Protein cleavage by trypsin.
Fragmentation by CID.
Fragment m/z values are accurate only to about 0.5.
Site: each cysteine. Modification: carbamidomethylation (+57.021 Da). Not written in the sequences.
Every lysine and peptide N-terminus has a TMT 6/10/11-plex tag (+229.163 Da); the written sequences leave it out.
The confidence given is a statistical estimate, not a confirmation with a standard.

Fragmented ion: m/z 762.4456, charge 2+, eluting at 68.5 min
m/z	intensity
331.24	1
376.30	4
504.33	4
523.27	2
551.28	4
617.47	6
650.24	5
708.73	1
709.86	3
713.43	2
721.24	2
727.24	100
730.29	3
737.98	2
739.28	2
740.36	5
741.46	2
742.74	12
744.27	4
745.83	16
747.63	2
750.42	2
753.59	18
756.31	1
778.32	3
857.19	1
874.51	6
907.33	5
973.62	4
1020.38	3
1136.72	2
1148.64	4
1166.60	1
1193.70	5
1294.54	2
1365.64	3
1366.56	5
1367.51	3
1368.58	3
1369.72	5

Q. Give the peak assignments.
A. 331.24 b1, 376.30 y1, 504.33 y2, 523.27 a3, 551.28 b3, 617.47 y3, 650.24 b4, 750.42 a5, 753.59 p-H2O^2, 778.32 b5, 874.51 y5, 907.33 b6, 973.62 y6, 1148.64 b8, 1193.70 y8

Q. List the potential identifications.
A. TGYVQELQK
Posterior probability: 0.99
Other contenders: n/a

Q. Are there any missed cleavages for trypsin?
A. The peptide contains none.

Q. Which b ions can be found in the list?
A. b1, b3, b4, b5, b6 and b8.

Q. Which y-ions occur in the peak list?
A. y1, y2, y3, y5, y6 and y8.